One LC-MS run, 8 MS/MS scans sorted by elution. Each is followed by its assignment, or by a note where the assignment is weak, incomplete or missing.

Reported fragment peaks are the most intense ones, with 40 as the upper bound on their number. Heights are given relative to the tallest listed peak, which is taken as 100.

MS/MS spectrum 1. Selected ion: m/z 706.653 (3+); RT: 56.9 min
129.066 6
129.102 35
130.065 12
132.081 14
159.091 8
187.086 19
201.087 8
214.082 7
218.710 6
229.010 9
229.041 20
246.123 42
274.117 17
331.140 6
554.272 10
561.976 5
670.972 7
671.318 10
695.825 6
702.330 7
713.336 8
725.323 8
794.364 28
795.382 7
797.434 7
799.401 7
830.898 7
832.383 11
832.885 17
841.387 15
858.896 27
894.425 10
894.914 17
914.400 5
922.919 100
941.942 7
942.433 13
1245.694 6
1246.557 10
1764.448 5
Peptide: SWGAEGQRPGFGYGGRASDY
Probability correct: 90%
Elemental formula: C93H128N28O30 | Theoretical neutral mass: 2116.9351 Da | Measured neutral mass: 2116.937 Da | Cleavage: one end was not made by the enzyme
What each peak is:
- int(GA), 129.066
- W immonium, 159.091
- int(AE), 201.087
- a2, 246.123
- b2, 274.117
- b3, 331.140
- y7, 725.323
- y15 2+, 794.364
- b16 2+, 832.383
- b16 2+ 13C, 832.885
- y16 2+, 858.896
- y17 2+, 894.425
- y18-NH3 2+, 914.400
- y18 2+, 922.919
- y12, 1246.557

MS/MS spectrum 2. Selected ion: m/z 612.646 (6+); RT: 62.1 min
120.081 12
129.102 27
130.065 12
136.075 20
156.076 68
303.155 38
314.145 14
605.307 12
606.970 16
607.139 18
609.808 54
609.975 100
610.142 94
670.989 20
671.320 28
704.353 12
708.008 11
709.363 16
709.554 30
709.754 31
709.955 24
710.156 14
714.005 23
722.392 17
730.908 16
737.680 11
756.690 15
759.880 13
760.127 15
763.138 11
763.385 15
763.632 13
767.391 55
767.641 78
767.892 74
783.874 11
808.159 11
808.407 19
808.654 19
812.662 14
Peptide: KGR(+28.03)GLSLSRFSWGAEGQRPGFGYGGRASDYKSAH
Probability correct: 15%
Not ruled out: KGRGLSLSR(+28.03)FSWGAEGQRPGFGYGGRASDYKSAH (prob. 15%); another sequence or form (prob. 70%)
These differ only in where the modification sits.
Measured neutral mass: 3669.832 Da
What each peak is (first sequence):
- F immonium, 120.081
- Y immonium, 136.075
- y1, 156.076
- y5 2+, 303.155
- y3, 314.145
- y5, 605.307
- p-NH3 6+, 609.808
- p-NH3 6+ 13C, 609.975
- p-NH3 6+ 13C2, 610.142
- y19 3+, 670.989
- y19 3+ 13C, 671.320
- y20 3+, 714.005
- b13-NH3 2+, 722.392
- b13 2+, 730.908
- y21 3+, 737.680
- y22 3+, 756.690

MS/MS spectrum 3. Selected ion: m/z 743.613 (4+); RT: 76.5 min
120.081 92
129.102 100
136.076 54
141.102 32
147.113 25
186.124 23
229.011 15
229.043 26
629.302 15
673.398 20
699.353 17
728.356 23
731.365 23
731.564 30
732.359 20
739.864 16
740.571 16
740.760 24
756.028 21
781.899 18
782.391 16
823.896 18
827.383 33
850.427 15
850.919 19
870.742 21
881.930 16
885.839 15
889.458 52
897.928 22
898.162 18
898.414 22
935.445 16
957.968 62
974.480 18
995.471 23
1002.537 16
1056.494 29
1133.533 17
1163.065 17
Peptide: KE(+57.02)FNAETFTFHADIC(+57.02)TLSEKERQI
Probability correct: 15%
Not ruled out: K(+57.02)EFNAETFTFHADIC(+57.02)TLSEKERQI (prob. 5%); (+57.02)-KEFNAETFTFHADIC(+57.02)TLSEKERQI (prob. 5%); another sequence or form (prob. 75%)
These differ only in where the modification sits.
Measured neutral mass: 2970.423 Da
What each peak is (first sequence):
- F immonium, 120.081
- b5-H2O, 629.302
- y5, 673.398
- y13 2+, 781.899
- y14 2+, 850.427
- y7, 889.458
- y16 2+, 974.480
- y19 2+, 1163.065

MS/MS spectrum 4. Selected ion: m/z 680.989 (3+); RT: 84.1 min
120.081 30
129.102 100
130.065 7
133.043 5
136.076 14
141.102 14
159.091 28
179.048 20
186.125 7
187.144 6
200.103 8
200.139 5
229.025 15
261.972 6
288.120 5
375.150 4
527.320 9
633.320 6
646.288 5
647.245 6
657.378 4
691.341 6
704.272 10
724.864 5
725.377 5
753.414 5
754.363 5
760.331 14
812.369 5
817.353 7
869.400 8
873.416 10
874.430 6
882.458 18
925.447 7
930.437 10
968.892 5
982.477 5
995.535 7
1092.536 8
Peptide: KC(+57.02)DENILWLDYK(+57.02)NIC(+57.02)
Probability correct: 45%
Not ruled out: KC(+57.02)D(+57.02)ENILWLDYKNIC(+57.02) (prob. 5%); KC(+57.02)DE(+57.02)NILWLDYKNIC(+57.02) (prob. 5%); another sequence or form (prob. 45%)
These differ only in where the modification sits.
Measured neutral mass: 2039.945 Da
What each peak is (first sequence):
- C(cam) immonium, 133.043
- Y immonium, 136.076
- W immonium, 159.091
- y1, 179.048
- b5, 647.245
- y5, 754.363
- b6, 760.331
- b7, 873.416
- y7, 982.477

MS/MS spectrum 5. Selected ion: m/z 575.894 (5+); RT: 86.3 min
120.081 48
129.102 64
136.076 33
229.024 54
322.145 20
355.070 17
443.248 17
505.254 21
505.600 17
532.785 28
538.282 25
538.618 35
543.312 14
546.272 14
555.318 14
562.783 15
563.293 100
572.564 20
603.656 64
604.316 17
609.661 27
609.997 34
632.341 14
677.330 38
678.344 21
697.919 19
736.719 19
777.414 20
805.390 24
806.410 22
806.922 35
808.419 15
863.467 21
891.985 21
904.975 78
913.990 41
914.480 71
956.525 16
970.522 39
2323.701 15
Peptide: KRAGELTEDEVERVITIMQNPRQY
Probability correct: 90%
Elemental formula: C122H203N37O41S | Theoretical neutral mass: 2874.4658 Da | Measured neutral mass: 2874.434 Da
What each peak is:
- Y immonium, 136.076
- b8 2+, 443.248
- b13 3+, 505.254
- b14 3+, 538.282
- b14 3+ 13C, 538.618
- y4-NH3, 546.272
- y4, 563.293
- b16 3+, 609.661
- b16 3+ 13C, 609.997
- y10 2+, 632.341
- y5, 677.330
- y6, 805.390
- b14 2+, 806.922
- b15 2+, 863.467
- b16-H2O 2+, 904.975
- b16 2+, 913.990
- b17 2+, 970.522

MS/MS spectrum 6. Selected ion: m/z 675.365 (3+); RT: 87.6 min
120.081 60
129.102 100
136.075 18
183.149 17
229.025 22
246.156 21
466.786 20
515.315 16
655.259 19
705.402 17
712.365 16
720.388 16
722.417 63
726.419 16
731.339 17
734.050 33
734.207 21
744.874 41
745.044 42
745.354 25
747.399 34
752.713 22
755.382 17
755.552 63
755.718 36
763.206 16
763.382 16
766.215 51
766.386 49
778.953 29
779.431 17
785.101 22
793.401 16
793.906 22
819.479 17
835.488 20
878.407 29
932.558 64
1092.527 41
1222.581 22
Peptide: KLVIN(-17.03)GNPITIFQERDPS
Probability correct: 20%
Not ruled out: KLVINGN(-17.03)PITIFQERDPS (prob. 20%); another sequence or form (prob. 60%)
These differ only in where the modification sits.
Measured neutral mass: 2023.073 Da
What each peak is (first sequence):
- F immonium, 120.081
- b9 2+, 466.786
- b7-NH3, 705.402
- b7, 722.417
- y6, 731.339
- b8, 819.479
- y7, 878.407
- b9, 932.558
- y9, 1092.527

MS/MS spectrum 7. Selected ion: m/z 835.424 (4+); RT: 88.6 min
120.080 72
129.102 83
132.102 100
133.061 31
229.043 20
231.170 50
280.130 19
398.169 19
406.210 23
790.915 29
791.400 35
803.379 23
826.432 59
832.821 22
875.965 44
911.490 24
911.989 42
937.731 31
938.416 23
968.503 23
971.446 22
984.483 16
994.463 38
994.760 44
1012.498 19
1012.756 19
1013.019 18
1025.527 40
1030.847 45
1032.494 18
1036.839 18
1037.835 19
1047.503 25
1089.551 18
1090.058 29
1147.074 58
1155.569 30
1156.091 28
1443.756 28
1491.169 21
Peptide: KQTIGNSC(+57.02)GTIGLIHAVANNQDKLGFEDGS(-18.01)VL
Probability correct: 15%
Not ruled out: KQTIGNSC(+57.02)GTIGLIHAVANNQDKLGFE(-18.01)DGSVL (prob. 15%); KQTIGNSC(+57.02)GTIGLIHAVANNQDKLGFED(-18.01)GSVL (prob. 5%); another sequence or form (prob. 65%)
These differ only in where the modification sits.
Measured neutral mass: 3337.667 Da
What each peak is (first sequence):
- b2-H2O 2+, 120.080
- y1, 132.102
- y2, 231.170
- b15 2+, 790.915
- b16 2+, 826.432
- b17 2+, 875.965
- b18 2+, 911.490
- b18 2+ 13C, 911.989
- b19 2+, 968.503
- b20 2+, 1025.527
- b30 3+, 1036.839
- b21 2+, 1089.551
- y21 2+, 1090.058
- b22 2+, 1147.074
- b14, 1443.756

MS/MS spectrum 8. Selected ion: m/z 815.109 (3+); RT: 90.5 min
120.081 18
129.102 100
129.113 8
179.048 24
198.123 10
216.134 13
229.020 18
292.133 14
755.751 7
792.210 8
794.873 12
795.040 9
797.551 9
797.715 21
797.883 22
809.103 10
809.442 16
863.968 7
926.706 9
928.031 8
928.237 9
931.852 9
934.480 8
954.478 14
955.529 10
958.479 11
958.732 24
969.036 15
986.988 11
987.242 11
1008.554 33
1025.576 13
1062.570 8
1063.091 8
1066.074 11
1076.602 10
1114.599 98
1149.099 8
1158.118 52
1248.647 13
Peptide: KSPN(+0.98)GTIRNILGGTVFREPIIC(+57.02)
Probability correct: 85%
Not ruled out: another sequence or form (prob. 15%)
Elemental formula: C107H179N31O32S | Theoretical neutral mass: 2442.3053 Da | Measured neutral mass: 2442.305 Da
What each peak is:
- F immonium, 120.081
- R immonium, 129.113
- y1, 179.048
- b2-H2O, 198.123
- b2, 216.134
- y2, 292.133
- p-H2O 3+, 809.103
- p-NH3 3+, 809.442
- y15-H2O 2+, 863.968
- y7, 934.480
- y18 2+, 1008.554
- y19 2+, 1066.074
- b20 2+, 1076.602
- y20 2+, 1114.599
- y21-H2O 2+, 1149.099
- y21 2+, 1158.118
- y11, 1248.647

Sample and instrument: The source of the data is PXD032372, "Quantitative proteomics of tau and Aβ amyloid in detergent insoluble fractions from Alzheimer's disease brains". The sample comes from Homo sapiens. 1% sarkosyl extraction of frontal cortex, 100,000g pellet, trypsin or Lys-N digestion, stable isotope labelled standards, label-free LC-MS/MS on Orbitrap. Experimental condition: material: frontal cortex; clinical group: Alzheimer's disease. The digestion used Lys-N. Recorded with HCD fragmentation (instrument: Orbitrap Eclipse).